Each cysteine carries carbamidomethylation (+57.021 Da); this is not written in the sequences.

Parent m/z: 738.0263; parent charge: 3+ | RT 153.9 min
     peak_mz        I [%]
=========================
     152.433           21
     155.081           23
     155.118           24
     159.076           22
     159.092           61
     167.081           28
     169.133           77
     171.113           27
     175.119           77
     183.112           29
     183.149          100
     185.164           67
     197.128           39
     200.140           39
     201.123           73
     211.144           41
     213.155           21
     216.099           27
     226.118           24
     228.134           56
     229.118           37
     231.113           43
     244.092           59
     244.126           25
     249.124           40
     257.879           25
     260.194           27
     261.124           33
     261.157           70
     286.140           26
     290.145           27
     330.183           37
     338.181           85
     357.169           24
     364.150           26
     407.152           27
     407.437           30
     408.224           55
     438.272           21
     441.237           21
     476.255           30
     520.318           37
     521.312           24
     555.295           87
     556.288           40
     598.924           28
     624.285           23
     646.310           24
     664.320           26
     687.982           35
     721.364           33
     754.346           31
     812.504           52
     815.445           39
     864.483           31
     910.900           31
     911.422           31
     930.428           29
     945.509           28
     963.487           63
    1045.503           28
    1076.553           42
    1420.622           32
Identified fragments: y2 (261.157), y3 (408.224), y4 (555.295), y6 (815.445), b2 (249.124), b4 (476.255), b6 (754.346), y2-NH3 (244.126), y11-H2O++ (664.320), y12-NH3++ (721.364), b2-H2O (231.113), b3-H2O (330.183), int SEF (364.150)
Suggested sequence: FTVQYDIQDASEFLFFNK (strong)
Formula: C105H146N22O31; Intensity explained: 22%; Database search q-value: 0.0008; From protein: Protein HflK (hflK, Q1LLJ8); Location: 200-217; Precursor neutral mass: 2211.057 Da

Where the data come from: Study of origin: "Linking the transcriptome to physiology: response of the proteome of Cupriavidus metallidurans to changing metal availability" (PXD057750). The sample derives from Cupriavidus metallidurans CH34. Recorded for this sample: medium: Tris-buffered mineral salt medium with sodium gluconate. The proteins underwent trypsin digestion. Run on Orbitrap Exploris 480, fragmented with HCD.